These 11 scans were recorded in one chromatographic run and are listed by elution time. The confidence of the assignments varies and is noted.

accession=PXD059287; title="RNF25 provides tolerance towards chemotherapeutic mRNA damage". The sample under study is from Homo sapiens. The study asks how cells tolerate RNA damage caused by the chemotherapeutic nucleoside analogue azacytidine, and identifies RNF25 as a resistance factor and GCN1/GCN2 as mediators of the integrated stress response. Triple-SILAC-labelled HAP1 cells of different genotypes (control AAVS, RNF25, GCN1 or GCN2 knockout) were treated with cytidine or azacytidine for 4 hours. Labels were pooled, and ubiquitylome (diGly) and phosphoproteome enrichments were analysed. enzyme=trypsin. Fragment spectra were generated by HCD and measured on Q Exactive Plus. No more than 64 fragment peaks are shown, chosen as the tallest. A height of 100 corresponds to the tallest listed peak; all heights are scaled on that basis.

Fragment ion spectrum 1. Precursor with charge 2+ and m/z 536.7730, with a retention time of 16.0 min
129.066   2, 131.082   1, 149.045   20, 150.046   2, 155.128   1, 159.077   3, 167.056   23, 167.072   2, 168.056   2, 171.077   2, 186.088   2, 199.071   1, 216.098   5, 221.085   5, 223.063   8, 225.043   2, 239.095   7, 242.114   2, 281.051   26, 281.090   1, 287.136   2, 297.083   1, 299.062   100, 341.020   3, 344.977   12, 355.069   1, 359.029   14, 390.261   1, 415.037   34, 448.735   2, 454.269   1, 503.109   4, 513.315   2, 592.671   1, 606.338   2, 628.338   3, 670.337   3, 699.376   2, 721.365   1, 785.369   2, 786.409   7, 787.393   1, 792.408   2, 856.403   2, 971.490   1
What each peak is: 155.128 = y1, 513.315 = y5, 628.338 = y6, 699.376 = y7, 786.409 = y8, 971.490 = y10, 159.077 = b2, 287.136 = b3, 448.735 = y9-18^2, 131.082 = a2
Suggested sequence: TGQSADSGTIK(+8)
Match confidence: highly likely
Modifications: a heavy SILAC label on K11
From protein: Golgi-associated PDZ and coiled-coil motif-containing protein (GOPC, Q9HD26)
Precursor neutral mass: 1071.531 Da
Stretches of unproven order: S7-I10

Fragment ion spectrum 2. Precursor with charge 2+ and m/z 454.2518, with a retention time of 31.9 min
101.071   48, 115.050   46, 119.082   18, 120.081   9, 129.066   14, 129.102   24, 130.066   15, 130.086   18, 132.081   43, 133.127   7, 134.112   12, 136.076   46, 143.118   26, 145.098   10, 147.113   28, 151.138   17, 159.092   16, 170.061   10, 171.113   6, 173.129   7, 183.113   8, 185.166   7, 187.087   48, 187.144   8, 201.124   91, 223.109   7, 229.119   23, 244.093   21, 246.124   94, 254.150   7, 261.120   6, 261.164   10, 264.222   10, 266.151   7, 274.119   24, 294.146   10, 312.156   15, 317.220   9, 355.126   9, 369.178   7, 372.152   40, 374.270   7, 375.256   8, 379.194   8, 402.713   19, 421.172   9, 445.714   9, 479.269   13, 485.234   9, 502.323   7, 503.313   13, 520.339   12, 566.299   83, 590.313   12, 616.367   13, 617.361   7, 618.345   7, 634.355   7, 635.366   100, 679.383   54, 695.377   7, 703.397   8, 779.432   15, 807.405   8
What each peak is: 479.269 = y4, 566.299 = y5, 679.383 = y6, 229.119 = b2, 261.164 = y2-17, 201.124 = a2
Suggested sequence: DLISNSPR(+6)
Match confidence: about even
Alternatives: GAYEQVIK (less likely)
Precursor neutral mass: 906.489 Da

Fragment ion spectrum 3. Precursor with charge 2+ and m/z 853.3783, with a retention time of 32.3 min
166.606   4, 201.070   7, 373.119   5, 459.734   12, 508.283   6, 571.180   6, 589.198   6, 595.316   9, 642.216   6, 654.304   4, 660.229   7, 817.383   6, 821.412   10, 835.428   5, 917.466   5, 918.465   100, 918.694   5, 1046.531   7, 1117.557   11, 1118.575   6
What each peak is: 508.283 = y4, 595.316 = y5, 821.412 = y7, 918.465 = y8, 459.734 = y8^2, 1046.531 = y9, 1117.557 = y10, 373.119 = b3, 589.198 = b5, 660.229 = b6, 571.180 = b5-18, 642.216 = b6-18
Suggested sequence: SGC[+125.0477]SEAQPPESPETR[+6.0201]
Match confidence: highly likely
From protein: Transforming acidic coiled-coil-containing protein 3 (TACC3, Q9Y6A5)
Precursor neutral mass: 1704.742 Da

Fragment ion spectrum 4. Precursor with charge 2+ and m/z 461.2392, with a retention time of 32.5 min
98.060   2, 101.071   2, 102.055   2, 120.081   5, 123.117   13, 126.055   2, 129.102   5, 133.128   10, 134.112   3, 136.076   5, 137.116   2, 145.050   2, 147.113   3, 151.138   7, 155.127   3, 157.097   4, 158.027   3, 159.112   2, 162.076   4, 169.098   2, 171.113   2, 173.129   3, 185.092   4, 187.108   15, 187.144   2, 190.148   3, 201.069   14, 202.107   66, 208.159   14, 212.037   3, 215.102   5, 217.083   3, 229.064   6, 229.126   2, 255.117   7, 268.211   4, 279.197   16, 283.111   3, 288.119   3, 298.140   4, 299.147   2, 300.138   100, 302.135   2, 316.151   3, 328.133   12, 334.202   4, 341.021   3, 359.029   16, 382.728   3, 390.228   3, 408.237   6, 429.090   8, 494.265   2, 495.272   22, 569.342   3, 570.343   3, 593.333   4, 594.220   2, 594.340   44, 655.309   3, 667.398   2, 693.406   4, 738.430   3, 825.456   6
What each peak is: 151.138 = y1, 208.159 = y2, 279.197 = y3, 408.237 = y4, 495.272 = y5, 594.340 = y6, 693.406 = y7, 328.133 = b2, 133.128 = y1-18, 134.112 = y1-17, 190.148 = y2-18, 390.228 = y4-18, 201.069 = a1, 300.138 = a2, 159.112 = internal VS-28, 169.098 = internal VS-18, 187.108 = internal VS, 217.083 = internal SE, 288.119 = internal SEA, 298.140 = internal VSE-18, 316.151 = internal VSE, 102.055 = immonium E
Suggested sequence: C[+125.0477]VVSEAGK[+4.0251]
Match confidence: highly likely
From protein: Protein phosphatase 1G (PPM1G, O15355)
Precursor neutral mass: 920.464 Da

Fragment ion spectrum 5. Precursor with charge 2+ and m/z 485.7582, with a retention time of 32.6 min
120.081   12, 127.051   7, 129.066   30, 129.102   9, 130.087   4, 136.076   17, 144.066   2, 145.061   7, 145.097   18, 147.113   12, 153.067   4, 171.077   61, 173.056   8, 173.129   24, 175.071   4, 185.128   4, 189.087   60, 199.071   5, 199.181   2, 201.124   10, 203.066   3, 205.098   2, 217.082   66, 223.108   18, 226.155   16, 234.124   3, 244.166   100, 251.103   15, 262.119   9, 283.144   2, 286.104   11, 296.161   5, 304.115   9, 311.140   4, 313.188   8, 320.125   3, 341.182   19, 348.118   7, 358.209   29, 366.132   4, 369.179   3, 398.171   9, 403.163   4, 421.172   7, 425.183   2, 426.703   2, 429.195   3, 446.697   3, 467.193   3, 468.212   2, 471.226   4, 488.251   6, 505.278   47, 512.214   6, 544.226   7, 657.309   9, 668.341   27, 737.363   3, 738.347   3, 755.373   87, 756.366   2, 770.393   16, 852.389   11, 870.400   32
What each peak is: 185.128 = y1, 429.195 = y3, 544.226 = y4, 657.309 = y5, 770.393 = y6, 201.124 = b2, 173.129 = a2
Suggested sequence: TVIIDEDR(+10)
Match confidence: more likely than not
Precursor neutral mass: 969.502 Da

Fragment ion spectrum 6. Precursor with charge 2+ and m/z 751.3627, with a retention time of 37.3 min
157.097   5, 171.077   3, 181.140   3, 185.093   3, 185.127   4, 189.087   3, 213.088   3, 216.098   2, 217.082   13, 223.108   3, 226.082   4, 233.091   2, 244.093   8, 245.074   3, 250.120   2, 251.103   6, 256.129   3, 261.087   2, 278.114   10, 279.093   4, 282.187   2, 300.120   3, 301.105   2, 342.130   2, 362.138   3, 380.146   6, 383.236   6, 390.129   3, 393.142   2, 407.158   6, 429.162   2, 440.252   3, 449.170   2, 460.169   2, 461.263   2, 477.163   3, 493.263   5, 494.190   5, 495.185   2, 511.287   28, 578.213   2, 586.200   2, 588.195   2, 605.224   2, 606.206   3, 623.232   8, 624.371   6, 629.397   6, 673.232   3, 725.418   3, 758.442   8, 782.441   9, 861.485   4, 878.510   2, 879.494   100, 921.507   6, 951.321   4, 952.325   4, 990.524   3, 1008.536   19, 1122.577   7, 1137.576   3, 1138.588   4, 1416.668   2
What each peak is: 185.127 = y1, 511.287 = y5, 624.371 = y6, 725.418 = y7, 782.441 = y8, 879.494 = y9, 440.252 = y9^2, 1008.536 = y10, 1122.577 = y11, 217.082 = b2, 380.146 = b3, 494.190 = b4, 623.232 = b5, 861.485 = y9-18, 990.524 = y10-18, 362.138 = b3-18, 477.163 = b4-17, 605.224 = b5-18, 606.206 = b5-17, 189.087 = a2, 157.097 = internal PS-28, 185.093 = internal PS, 216.098 = internal NE-28, 226.082 = internal NE-18, 244.093 = internal NE, 250.120 = internal YN-28, 256.129 = internal PGT, 278.114 = internal YN, 393.142 = internal DYN, 407.158 = internal YNE
Suggested sequence: TDYNEPGTIPSAAR(+10)
Match confidence: almost certain
Modifications: a heavy SILAC label on R14
From protein: Msx2-interacting protein (SPEN, Q96T58)
Precursor neutral mass: 1500.711 Da
Stretches of unproven order: T1-D2, P10-A13

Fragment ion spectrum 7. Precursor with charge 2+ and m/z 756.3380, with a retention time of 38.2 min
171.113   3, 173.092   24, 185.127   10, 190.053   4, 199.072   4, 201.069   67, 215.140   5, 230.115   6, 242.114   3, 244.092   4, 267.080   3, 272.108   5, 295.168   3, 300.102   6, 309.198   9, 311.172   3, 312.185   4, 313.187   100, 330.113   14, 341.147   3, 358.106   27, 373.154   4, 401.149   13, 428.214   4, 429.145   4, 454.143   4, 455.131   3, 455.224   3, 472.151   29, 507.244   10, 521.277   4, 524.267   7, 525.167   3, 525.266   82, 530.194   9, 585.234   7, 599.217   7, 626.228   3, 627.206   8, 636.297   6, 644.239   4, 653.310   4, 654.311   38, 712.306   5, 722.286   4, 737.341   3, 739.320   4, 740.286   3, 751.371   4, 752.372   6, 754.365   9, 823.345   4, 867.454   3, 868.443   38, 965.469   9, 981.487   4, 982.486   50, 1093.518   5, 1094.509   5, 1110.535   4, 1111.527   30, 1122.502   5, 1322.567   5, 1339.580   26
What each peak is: 185.127 = y1, 313.187 = y2, 428.214 = y3, 525.266 = y4, 654.311 = y5, 868.443 = y7, 982.486 = y8, 1111.527 = y9, 1339.580 = y10, 173.092 = b2, 401.149 = b3, 530.194 = b4, 644.239 = b5, 636.297 = y5-18, 737.341 = y6-18, 1093.518 = y9-18, 1094.509 = y9-17, 1322.567 = y10-17, 626.228 = b5-18, 627.206 = b5-17, 373.154 = a3, 215.140 = internal LT, 244.092 = internal EN, 272.108 = internal AC[+125.0477]-28, 300.102 = internal AC[+125.0477], 330.113 = internal C[+125.0477]E-28, 341.147 = internal PDQ, 358.106 = internal C[+125.0477]E, 429.145 = internal AC[+125.0477]E, 454.143 = internal C[+125.0477]EN-18, 472.151 = internal C[+125.0477]EN, 585.234 = internal C[+125.0477]ENL
Suggested sequence: TAC[+125.0477]ENLTEPDQR[+10.0083]
Match confidence: highly likely
From protein: DNA topoisomerase 3-alpha (TOP3A, Q13472)
Precursor neutral mass: 1510.661 Da

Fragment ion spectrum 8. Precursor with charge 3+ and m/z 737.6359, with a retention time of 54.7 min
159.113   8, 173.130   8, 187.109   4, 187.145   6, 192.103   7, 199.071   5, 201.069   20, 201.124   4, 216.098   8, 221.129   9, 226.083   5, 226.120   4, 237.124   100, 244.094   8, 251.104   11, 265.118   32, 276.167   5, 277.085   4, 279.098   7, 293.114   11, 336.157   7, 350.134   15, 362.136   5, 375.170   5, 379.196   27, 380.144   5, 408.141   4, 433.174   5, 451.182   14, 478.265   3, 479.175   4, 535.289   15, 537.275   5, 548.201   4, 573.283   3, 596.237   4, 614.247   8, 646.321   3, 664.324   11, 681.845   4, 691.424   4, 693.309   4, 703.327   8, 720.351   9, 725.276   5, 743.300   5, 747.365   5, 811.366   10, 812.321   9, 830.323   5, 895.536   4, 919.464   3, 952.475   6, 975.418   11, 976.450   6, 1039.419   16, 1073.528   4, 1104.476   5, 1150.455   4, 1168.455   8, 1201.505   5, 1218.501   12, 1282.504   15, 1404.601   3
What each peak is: 379.196 = y2, 478.265 = y3, 535.289 = y4, 664.324 = y5, 811.366 = y6, 1039.419 = y7, 1168.455 = y8, 1282.504 = y9, 265.118 = b2, 336.157 = b3, 451.182 = b4, 614.247 = b5, 743.300 = b6, 830.323 = b7, 646.321 = y5-18, 747.365 = y6-64, 975.418 = y7-64, 1150.455 = y8-18, 1218.501 = y9-64, 433.174 = b4-18, 596.237 = b5-18, 725.276 = b6-18, 812.321 = b7-18, 237.124 = a2, 159.113 = internal SV-28, 187.109 = internal SV, 216.098 = internal NE-28, 226.083 = internal NE-18, 244.094 = internal NE, 251.104 = internal DY-28, 277.085 = internal M[+15.9949]E, 279.098 = internal DY, 293.114 = internal YE, 350.134 = internal YAD, 362.136 = internal YES-18, 380.144 = internal YES, 408.141 = internal DYE, 479.175 = internal ADYE
Suggested sequence: TYADYESVNEC[+125.0477]M[+15.9949]EGVC[+125.0477]K[+4.0251]
Match confidence: highly likely
From protein: Enhancer of rudimentary homolog (ERH, P84090)
Precursor neutral mass: 2209.886 Da

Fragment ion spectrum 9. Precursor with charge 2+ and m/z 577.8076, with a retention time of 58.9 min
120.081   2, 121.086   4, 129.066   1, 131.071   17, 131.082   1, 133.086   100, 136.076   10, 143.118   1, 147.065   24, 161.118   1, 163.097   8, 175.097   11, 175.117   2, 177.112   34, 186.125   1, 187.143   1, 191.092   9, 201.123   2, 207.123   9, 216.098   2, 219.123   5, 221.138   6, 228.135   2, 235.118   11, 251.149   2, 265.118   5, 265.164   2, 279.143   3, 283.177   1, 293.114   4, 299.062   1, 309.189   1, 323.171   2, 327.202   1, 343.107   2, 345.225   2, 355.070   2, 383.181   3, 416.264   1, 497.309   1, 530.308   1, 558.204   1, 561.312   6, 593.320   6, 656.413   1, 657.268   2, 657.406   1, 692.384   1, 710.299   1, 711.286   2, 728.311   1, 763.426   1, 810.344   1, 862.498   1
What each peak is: 383.181 = y2, 593.320 = y4, 692.384 = y5, 763.426 = y6, 862.498 = y7, 293.114 = b2, 265.118 = a2, 136.076 = immonium Y
Suggested sequence: YEVAVPLC[+125.0477]K[+8.0142]
Match confidence: about even
Precursor neutral mass: 1153.601 Da

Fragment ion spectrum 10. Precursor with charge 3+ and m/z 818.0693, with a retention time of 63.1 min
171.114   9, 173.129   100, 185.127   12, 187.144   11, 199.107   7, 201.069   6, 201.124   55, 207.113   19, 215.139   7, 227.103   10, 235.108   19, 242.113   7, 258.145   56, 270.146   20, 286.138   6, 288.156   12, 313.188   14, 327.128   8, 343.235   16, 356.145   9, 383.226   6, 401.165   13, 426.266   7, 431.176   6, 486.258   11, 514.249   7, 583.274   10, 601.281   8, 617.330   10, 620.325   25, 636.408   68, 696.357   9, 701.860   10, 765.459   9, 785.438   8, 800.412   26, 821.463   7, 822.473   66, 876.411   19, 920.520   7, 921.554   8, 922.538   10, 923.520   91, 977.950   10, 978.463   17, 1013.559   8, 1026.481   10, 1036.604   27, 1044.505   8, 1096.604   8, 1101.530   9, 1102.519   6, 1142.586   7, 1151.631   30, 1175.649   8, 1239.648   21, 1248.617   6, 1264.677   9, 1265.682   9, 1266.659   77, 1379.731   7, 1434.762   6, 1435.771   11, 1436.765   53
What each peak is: 185.127 = y1, 617.330 = y5, 876.411 = y8, 1044.505 = y10, 1101.530 = y11, 977.950 = y20^2, 1026.481 = y21^2, 201.124 = b2, 288.156 = b3, 920.520 = b9, 514.249 = y10-17^2, 270.146 = b3-18, 383.226 = b4-18, 173.129 = a2, 286.138 = internal DLG, 401.165 = internal DTSP
Suggested sequence: TVSLPPPDLGTGTDGPAGSDTSPFR(+10)
Match confidence: highly likely
Modifications: a heavy SILAC label on R25
From protein: tRNA (adenine(58)-N(1))-methyltransferase catalytic subunit TRMT61A (TRMT61A, Q96FX7)
Precursor neutral mass: 2451.186 Da
Stretches of unproven order: T1-V2, P6-L9, G10-D14, P16-A17, G18-D20, T21-F24

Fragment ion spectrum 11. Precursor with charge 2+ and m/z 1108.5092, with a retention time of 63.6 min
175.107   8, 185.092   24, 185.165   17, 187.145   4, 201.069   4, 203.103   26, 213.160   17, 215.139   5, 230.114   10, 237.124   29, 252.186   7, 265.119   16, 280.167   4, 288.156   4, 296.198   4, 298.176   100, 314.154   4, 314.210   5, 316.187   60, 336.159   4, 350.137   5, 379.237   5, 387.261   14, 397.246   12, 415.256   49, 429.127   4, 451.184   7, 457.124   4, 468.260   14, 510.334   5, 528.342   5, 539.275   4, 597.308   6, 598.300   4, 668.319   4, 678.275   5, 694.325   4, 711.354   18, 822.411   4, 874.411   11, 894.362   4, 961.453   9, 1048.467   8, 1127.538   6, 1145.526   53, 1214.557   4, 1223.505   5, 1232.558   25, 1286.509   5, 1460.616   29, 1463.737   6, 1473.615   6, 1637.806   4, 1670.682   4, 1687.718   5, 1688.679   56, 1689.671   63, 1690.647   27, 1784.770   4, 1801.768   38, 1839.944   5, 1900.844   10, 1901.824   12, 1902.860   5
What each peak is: 252.186 = y2, 468.260 = y4, 597.308 = y5, 711.354 = y6, 874.411 = y7, 961.453 = y8, 1048.467 = y9, 1145.526 = y10, 1232.558 = y11, 1460.616 = y12, 1688.679 = y13, 1801.768 = y14, 1900.844 = y15, 203.103 = b2, 316.187 = b3, 415.256 = b4, 528.342 = b5, 694.325 = y6-17, 1214.557 = y11-18, 1670.682 = y13-18, 185.092 = b2-18, 298.176 = b3-18, 397.246 = b4-18, 510.334 = b5-18, 175.107 = a2, 387.261 = a4, 185.165 = internal IV-28, 187.145 = internal TI-28, 213.160 = internal IV, 215.139 = internal TI, 296.198 = internal TIV-18, 314.210 = internal TIV, 429.127 = internal C[+125.0477]C[+125.0477]-28, 457.124 = internal C[+125.0477]C[+125.0477], 678.275 = internal PSSYNE, 1689.671 = y13 isotope
Suggested sequence: TTIVIC[+125.0477]C[+125.0477]SPSSYNESETK[+4.0251]
Match confidence: highly likely
From protein: Kinesin-1 heavy chain (KIF5B, P33176)
Precursor neutral mass: 2215.004 Da